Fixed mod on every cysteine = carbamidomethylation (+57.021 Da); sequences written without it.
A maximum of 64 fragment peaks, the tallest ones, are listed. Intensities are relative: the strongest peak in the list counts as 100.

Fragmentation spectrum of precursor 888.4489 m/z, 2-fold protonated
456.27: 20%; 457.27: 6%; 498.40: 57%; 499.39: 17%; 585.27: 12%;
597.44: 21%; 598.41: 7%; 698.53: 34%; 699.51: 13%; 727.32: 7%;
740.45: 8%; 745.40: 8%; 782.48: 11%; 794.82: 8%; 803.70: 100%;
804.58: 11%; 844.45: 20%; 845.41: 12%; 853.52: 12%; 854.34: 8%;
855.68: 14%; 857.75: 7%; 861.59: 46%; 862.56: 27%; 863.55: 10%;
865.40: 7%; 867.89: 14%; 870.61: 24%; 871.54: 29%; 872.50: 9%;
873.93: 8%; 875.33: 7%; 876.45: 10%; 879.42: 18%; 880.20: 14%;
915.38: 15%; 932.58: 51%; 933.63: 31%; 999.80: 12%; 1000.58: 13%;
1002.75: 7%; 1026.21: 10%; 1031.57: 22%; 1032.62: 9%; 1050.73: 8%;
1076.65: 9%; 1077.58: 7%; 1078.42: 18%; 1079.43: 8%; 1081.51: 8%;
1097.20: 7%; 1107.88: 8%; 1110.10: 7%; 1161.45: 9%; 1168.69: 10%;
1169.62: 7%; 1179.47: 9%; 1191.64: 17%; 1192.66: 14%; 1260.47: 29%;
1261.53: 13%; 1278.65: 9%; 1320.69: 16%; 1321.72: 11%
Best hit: PGWDECVAYTVPLIR (confidence 0.90)
Cleavages seen: 8 of 14
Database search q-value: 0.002
Precursor neutral mass: 1774.883 Da
Labelled peaks:
y(4)	498.40
y(5)	597.44
y(6)	698.53
y(7)	861.59
y(8)	932.58
y(9)	1031.57
y(10)	1191.64
y(11)	1320.69
b(4)	456.27
b(5)	585.27
b(6)	745.40
b(7)	844.45
b(8)	915.38
b(9)	1078.42
b(10)	1179.47
b(11)	1278.65
b(6)-H2O	727.32
b(10)-H2O	1161.45
b(11)-H2O	1260.47
precursor-H2O(2+)	879.42
b(4) isotope	457.27
y(4) isotope	499.39
y(5) isotope	598.41
y(6) isotope	699.51
b(7) isotope	845.41
y(7) isotope	862.56
y(8) isotope	933.63
y(9) isotope	1032.62
b(9) isotope	1079.43
y(10) isotope	1192.66
b(11)-H2O isotope	1261.53
y(11) isotope	1321.72

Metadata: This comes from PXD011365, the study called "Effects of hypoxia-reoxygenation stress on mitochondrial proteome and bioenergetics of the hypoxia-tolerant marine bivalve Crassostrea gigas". The biological source of the sample is Magallana gigas. Protein cleavage by trypsin. Expect fragment mass errors of up to 0.5 m/z.